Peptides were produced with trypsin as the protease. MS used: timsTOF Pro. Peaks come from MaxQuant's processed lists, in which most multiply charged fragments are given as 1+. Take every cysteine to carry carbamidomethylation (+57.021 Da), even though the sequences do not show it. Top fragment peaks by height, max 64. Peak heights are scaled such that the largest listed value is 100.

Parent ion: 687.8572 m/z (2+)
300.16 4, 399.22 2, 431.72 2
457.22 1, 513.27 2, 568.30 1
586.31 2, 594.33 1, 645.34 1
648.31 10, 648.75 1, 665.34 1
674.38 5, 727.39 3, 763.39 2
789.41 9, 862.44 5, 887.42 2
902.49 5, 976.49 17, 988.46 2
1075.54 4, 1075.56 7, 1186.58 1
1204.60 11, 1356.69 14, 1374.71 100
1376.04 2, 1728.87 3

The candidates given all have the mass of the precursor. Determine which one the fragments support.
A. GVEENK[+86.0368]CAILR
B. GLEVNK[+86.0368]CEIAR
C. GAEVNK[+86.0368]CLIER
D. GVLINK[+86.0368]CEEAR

B, peptide GLEVNK[+86.0368]CEIAR.

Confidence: 90%
Peaks accounted for: 300.16 (b3); 399.22 (b4); 431.72 (y6(2+)); 513.27 (b5); 648.31 (y5); 727.39 (b6); 862.44 (y6); 887.42 (b7); 976.49 (y7); 1075.56 (y8); 1186.58 (y9-H2O); 1204.60 (y9); 1374.71 (p)